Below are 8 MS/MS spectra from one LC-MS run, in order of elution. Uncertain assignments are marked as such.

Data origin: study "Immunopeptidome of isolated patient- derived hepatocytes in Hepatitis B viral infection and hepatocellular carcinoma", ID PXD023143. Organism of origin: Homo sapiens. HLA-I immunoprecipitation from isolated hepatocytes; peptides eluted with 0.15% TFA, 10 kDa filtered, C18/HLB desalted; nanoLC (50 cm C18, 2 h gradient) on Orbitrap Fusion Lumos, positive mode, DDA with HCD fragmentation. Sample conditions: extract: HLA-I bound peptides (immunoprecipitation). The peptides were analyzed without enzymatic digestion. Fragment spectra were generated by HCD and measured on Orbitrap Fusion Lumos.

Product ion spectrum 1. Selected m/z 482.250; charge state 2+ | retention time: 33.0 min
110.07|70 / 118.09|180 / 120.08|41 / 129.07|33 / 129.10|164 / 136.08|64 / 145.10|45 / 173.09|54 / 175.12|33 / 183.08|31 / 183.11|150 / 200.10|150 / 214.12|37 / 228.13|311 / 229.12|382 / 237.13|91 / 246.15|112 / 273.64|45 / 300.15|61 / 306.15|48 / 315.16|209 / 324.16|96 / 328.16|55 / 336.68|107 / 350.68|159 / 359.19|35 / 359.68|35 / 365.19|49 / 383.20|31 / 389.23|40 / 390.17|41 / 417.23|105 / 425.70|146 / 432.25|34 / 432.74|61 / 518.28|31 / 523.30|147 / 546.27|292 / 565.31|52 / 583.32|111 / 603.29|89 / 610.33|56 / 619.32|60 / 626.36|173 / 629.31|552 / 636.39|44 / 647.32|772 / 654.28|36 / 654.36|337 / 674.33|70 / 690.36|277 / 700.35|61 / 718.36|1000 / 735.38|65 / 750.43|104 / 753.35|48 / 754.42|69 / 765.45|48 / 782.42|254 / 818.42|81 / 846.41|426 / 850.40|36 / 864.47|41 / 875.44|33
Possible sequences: {"RM(+15.99)IETAQV": "fairly confident"}
Ion assignments:
118.09,y1
145.10,TA-CO internal
173.09,TA internal
200.10,AQ internal
228.13,y2-H2O
229.12,y2-NH3
246.15,y2
273.64,b4++
300.15,y3-NH3
315.16,b5-H2O++
324.16,b5++
350.68,b6-H2O++
359.68,b6++
389.23,a3
390.17,M(+15.99)IE internal
417.23,b3
546.27,b4
583.32,b5-CH4SO
619.32,a5
629.31,b5-H2O
647.32,b5
654.36,b6-CH4SO
690.36,a6
700.35,b6-H2O
718.36,b6
782.42,b7-CH4SO
818.42,a7
846.41,b7
Probably co-isolated: VNNIGKYR/2 at m/z 482.27, with y1 175.12, b2 214.12, b3 328.16, y4 523.30, b6 626.36, y6 750.43, y7 864.47

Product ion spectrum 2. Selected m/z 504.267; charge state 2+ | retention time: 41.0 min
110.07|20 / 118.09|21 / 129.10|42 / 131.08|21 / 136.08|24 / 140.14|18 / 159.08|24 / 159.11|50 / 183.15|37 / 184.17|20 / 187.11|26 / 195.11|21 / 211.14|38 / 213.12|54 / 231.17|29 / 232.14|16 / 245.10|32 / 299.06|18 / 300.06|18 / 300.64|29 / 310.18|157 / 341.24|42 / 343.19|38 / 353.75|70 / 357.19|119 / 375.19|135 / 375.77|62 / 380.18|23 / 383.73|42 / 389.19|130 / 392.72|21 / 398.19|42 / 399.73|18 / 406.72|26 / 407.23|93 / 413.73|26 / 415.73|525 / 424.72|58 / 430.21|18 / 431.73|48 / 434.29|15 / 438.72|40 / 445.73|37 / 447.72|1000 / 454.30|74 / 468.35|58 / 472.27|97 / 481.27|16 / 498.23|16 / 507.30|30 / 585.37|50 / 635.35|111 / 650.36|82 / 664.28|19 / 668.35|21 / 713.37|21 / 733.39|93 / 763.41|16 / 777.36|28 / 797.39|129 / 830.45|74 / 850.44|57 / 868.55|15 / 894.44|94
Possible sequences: unidentified

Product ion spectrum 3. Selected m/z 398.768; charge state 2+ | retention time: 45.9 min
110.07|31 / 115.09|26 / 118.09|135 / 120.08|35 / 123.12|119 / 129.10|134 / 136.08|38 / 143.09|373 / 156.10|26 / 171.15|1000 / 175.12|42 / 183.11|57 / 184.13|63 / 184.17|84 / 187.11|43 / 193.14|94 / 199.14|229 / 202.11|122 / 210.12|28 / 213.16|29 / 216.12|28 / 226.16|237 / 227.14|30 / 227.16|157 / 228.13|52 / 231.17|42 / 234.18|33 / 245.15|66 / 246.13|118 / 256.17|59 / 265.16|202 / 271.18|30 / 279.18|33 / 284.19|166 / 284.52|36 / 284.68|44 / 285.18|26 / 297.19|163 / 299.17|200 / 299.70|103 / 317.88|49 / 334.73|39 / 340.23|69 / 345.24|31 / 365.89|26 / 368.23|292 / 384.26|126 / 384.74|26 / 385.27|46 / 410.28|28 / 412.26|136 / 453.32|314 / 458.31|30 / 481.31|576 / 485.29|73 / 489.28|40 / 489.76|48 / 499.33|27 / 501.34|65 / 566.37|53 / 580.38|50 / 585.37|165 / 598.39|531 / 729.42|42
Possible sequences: {"VVPKAAIV": "leaning"}
Ion assignments:
118.09,y1
171.15,a2
199.14,b2
213.16,y2-H2O
231.17,y2
256.17,AAI internal
271.18,KAA internal
297.19,PKA internal
299.70,y6++
368.23,PKAA internal
384.26,KAAI internal
481.31,PKAAI internal
501.34,y5
566.37,b6
598.39,y6

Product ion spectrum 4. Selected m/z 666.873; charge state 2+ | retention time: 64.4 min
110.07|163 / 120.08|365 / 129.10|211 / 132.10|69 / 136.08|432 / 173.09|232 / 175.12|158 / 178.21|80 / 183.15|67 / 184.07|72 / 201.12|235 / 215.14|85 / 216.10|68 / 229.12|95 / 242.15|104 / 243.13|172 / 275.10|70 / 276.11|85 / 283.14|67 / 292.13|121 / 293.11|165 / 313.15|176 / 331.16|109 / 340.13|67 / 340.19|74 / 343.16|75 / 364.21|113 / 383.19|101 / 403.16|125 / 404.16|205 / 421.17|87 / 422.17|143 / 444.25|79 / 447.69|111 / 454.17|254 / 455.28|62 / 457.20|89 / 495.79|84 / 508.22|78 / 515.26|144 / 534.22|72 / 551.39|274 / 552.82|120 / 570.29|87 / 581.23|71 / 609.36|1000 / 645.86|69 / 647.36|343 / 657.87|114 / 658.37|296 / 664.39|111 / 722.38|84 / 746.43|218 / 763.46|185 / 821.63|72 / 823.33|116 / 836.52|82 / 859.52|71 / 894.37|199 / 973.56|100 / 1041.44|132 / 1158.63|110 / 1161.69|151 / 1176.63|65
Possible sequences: {"DLNNLVFSRVR": "confident"}
Ion assignments:
120.08,immonium F
175.12,y1
201.12,a2
229.12,b2
343.16,b3
457.20,b4
495.79,y8++
552.82,y9++
570.29,b5
609.36,y10++
647.36,y5-NH3
657.87,precursor-H2O++
658.37,precursor-NH3++
664.39,y5
746.43,y6-NH3
763.46,y6
859.52,y7-NH3
973.56,y8-NH3
1158.63,b10

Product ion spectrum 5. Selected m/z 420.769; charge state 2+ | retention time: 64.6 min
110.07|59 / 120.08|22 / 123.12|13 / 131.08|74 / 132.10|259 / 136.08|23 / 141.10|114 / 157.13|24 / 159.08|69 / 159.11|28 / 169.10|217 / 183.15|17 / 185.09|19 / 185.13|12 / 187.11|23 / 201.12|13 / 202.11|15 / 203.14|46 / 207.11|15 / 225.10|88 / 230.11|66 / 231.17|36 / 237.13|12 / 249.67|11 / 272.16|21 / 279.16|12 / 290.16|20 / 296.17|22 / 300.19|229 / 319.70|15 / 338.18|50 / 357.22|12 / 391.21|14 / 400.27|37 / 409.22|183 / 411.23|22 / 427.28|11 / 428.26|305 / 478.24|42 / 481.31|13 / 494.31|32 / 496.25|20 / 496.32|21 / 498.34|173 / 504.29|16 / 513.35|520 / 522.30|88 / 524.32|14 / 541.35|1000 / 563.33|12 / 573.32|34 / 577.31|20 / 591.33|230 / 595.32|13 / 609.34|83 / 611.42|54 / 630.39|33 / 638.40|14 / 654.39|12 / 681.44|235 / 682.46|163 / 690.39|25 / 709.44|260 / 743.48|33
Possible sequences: {"RSIAIPAI": "leaning", "GTRLLPAL": "doubtful"}
Ion assignments under the best match:
132.10,y1
141.10,PA-CO internal
169.10,PA internal
185.13,y2-H2O
201.12,SI internal
203.14,y2
272.16,SIA internal
300.19,y3
319.70,b6++
357.22,b3
400.27,a4
411.23,b4-NH3
428.26,b4
513.35,a5
524.32,b5-NH3
541.35,b5
638.40,b6
681.44,a7
709.44,b7

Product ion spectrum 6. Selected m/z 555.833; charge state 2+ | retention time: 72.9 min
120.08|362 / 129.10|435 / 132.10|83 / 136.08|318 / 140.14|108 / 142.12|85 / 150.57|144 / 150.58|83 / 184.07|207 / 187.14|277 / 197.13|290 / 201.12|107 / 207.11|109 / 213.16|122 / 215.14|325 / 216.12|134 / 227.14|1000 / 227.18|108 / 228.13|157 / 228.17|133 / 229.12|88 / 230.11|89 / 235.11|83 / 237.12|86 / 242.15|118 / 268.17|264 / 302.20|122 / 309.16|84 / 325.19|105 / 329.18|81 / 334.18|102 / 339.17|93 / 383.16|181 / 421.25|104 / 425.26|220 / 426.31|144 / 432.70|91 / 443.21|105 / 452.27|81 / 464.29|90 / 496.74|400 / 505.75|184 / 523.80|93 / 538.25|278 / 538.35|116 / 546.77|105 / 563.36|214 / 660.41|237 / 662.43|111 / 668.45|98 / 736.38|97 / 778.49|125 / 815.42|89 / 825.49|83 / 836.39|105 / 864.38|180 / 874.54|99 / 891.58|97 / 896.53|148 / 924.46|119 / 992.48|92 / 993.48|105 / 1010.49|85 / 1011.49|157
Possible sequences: {"LTAYVVKVFA": "confident"}
Ion assignments:
120.08,immonium F
136.08,immonium Y
187.14,a2
197.13,b2-H2O
215.14,b2
237.12,y2
268.17,b3-H2O
334.18,AYV internal
426.31,VVKV internal
464.29,y4
563.36,y5
662.43,y6
825.49,y7
874.54,b8
896.53,y8

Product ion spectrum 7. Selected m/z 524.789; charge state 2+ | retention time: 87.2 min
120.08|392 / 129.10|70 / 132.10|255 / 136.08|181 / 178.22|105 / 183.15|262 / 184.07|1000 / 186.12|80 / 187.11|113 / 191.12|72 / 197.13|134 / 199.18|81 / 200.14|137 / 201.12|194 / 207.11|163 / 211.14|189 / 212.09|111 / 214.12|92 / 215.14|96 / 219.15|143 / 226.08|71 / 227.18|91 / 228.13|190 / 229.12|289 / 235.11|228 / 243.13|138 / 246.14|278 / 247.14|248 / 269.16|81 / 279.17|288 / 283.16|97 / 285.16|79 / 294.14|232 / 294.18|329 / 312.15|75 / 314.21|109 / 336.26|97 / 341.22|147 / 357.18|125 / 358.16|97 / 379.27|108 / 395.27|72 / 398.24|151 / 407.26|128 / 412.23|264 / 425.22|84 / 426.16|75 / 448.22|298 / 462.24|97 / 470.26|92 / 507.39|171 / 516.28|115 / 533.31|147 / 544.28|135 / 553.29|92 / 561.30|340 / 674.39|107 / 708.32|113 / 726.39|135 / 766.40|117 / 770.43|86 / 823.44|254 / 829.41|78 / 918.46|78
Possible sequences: {"YAVNILENI": "confident"}
Ion assignments:
132.10,y1
136.08,immonium Y
207.11,a2
228.13,y2-H2O
229.12,y2-NH3
235.11,b2
246.14,y2
285.16,AVN internal
341.22,NIL internal
357.18,y3-H2O
358.16,y3-NH3
398.24,AVNI internal
448.22,b4
470.26,y4-H2O
516.28,precursor-NH3++
533.31,a5
544.28,b5-NH3
561.30,b5
674.39,b6

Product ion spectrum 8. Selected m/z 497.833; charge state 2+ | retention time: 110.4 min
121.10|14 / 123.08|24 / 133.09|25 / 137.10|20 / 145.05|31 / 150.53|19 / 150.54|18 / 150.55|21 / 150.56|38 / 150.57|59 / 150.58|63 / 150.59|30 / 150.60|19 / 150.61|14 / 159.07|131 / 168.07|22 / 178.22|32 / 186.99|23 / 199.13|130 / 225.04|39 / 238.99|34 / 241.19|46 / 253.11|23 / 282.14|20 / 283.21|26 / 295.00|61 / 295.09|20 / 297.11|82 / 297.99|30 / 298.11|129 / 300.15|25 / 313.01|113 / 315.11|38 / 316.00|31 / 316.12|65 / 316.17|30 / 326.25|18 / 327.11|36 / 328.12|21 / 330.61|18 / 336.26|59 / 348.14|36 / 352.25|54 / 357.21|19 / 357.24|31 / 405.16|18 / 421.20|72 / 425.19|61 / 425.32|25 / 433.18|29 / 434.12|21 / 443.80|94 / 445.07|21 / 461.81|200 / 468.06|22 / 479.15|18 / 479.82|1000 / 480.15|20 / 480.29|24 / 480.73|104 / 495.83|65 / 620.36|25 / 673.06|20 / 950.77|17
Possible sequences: unassigned